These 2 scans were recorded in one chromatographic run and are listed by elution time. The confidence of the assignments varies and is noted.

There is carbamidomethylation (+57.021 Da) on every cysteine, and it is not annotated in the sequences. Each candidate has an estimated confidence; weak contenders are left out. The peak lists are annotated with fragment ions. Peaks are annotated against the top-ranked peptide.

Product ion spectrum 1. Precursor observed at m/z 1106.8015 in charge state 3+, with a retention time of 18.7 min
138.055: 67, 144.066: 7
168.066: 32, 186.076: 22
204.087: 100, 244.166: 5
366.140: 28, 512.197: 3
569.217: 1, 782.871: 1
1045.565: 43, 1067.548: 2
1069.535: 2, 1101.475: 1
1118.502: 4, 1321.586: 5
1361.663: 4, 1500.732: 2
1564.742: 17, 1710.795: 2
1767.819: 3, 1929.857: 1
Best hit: no peptide assigned

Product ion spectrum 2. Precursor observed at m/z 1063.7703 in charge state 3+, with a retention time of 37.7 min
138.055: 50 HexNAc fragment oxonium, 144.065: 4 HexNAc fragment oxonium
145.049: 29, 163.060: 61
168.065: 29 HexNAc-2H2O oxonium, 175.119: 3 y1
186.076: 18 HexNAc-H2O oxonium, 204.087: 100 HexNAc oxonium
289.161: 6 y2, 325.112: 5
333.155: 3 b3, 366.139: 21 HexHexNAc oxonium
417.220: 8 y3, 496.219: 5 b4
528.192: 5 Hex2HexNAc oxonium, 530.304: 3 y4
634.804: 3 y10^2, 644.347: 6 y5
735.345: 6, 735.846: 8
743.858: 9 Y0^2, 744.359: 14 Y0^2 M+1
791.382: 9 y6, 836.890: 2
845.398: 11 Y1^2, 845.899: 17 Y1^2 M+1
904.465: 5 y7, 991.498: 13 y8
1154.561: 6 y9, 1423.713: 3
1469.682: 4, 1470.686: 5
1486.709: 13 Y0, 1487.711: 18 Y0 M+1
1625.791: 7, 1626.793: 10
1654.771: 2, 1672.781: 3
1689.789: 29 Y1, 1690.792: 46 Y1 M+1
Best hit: FAN[Glycan:HexNAc2Hex8]YSIM[Oxidation]NLQNR
Certainty: 90%
Other contenders: none found
Intensity explained: 76%
Stretches of unproven order: F1-A2

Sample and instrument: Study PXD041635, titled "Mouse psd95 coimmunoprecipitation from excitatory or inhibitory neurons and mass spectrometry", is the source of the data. The origin of the sample is Mus musculus. GFP nanobody immunoisolation; DTT reduction, IAA alkylation, TCA/acetone precipitation, trypsin/LysC digestion, HLB desalting; 20% of peptides analysed by nano-LC-MS/MS on a Q Exactive Plus with an 85 min gradient. Sample details: genotype: PSD95-GFP knock-in, Cre in vGAT inhibitory neurons; neuron type: inhibitory; extract: GFP nanobody pull-down of PSD95 complexes. For digestion, trypsin was used. For these spectra the fragmentation method was HCD.